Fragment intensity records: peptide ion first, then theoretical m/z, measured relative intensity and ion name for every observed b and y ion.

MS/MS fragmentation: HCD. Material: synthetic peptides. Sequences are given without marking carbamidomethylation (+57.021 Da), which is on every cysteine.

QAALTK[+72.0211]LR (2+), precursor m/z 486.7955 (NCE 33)
175.1190 36 y1
200.1030 13 b2
271.1401 9 b3
288.2030 19 y2
295.1870 3 y4++
351.7291 4 y5++
485.2718 2 b5
488.3191 33 y3
589.3668 100 y4
702.4509 47 y5
773.4880 81 y6
844.5251 19 y7

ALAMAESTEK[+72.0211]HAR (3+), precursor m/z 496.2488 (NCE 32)
175.1190 44 y1
185.1284 100 b2
192.1111 2 y3++
246.1561 23 y2
256.1656 37 b3
292.1692 1 y4++
383.2150 25 y3
407.2143 7 y6++
450.7303 19 y7++
458.2432 1 b5
515.2516 23 y8++
550.7702 55 y9++
583.3311 19 y4
587.2858 1 b6
616.2904 44 y10++
651.8090 46 y11++
708.3510 1 y12++
712.3737 18 y5
775.3655 1 b8
813.4213 21 y6
900.4534 50 y7
904.4081 1 b9
1029.4960 28 y8
1100.5331 30 y9
1231.5736 1 y10

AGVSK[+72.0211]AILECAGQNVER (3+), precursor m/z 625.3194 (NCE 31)
129.0659 11 b2
175.1190 28 y1
228.1343 6 b3
258.1448 2 b5++
293.6634 1 b6++
304.1616 19 y2
315.1663 5 b4
323.1694 1 y5++
350.2054 4 b7++
351.6801 2 y6++
403.2299 13 y3
406.7475 8 b8++
515.2824 9 b5
517.2729 34 y4
531.7353 3 y9++
586.3195 31 b6
615.3134 1 b12++
645.3315 16 y5
699.4036 30 b7
702.3529 100 y6
773.3900 58 y7
812.4876 18 b8
941.5302 7 b9
1062.4633 1 y9
1175.5474 1 y10

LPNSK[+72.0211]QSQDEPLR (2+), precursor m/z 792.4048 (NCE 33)
175.1190 68 y1
211.1441 18 b2
325.1870 19 b3
385.2558 67 y3
412.2191 11 b4
514.2984 51 y4
586.7990 3 y9++
612.3351 9 b5
629.3253 17 y5
630.3149 12 y10++
687.3364 6 y11++
735.8628 100 y12++
740.3937 4 b6
757.3839 23 y6
844.4159 82 y7
972.4745 77 y8
1070.5112 7 b9
1172.5906 42 y9
1199.5538 6 b10
1259.6227 71 y10
1373.6655 68 y11
1470.7183 12 y12

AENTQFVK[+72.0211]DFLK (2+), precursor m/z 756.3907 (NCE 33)
147.1128 24 y1
201.0870 50 b2
260.1969 13 y2
315.1299 20 b3
407.2653 30 y3
416.1776 17 b4
522.2922 40 y4
722.4083 65 y5
821.4767 60 y6
968.5452 100 y7
1096.6038 27 y8
1197.6514 26 y9
1311.6943 16 y10

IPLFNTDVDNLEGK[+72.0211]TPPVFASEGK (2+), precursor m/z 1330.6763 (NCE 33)
147.1128 10 y1
211.1441 18 b2
491.2460 20 y5
638.3144 29 y6
801.4141 11 b7
823.4252 9 y15++
834.4356 13 y8
931.4883 100 y9
1032.5360 22 y10

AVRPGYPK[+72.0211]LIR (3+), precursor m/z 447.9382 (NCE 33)
164.1106 1 b3++
171.1128 4 b2
175.1190 30 y1
201.1472 1 y3++
241.1477 1 b5++
288.2030 19 y2
301.2052 1 y4++
322.6794 2 b6++
327.2139 23 b3
349.7316 75 y5++
371.2057 1 b7++
401.2871 57 y3
424.2667 1 b4
431.2633 1 y6++
471.2638 1 b8++
481.2881 71 b5
508.3004 1 y8++
586.3510 15 y9++
601.4032 61 y4
635.8851 6 y10++
644.3515 54 b6
698.4559 100 y5
741.4042 1 b7
861.5193 1 y6
918.5407 2 y7
941.5203 3 b8
1015.5935 4 y8
1054.6044 1 b9

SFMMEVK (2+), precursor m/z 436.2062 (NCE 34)
147.1128 100 y1
235.1077 2 b2
246.1812 2 y2
375.2238 57 y3
392.6902 5 y6++
506.2643 40 y4

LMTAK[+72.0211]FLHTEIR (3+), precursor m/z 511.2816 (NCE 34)
175.1190 39 y1
245.1318 18 b2
288.2030 55 y2
328.1797 11 y5++
346.1795 3 b3
384.7218 3 y6++
417.2456 10 y3
458.2560 8 y7++
518.2933 48 y4
558.3140 48 y8++
593.8326 21 y9++
644.3564 40 y10++
655.3522 81 y5
709.8766 8 y11++
768.4363 70 y6
915.5047 100 y7
1115.6207 26 y8
1186.6578 11 y9
1287.7056 3 y10

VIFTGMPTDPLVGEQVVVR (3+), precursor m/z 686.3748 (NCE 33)
175.1190 25 y1
213.1598 25 b2
274.1874 6 y2
360.2282 3 b3
373.2558 10 y3
461.2758 2 b4
472.3242 8 y4
518.2973 4 b5
548.3297 3 y10++
600.3828 13 y5
649.3378 9 b6
704.8934 3 y13++
729.4254 10 y6
786.4468 100 y7
885.5153 40 y8
962.4652 6 b9
998.5993 7 y9
1095.6521 23 y10
1172.6021 3 b11
1210.6790 3 y11
1311.7267 3 y12
1408.7794 4 y13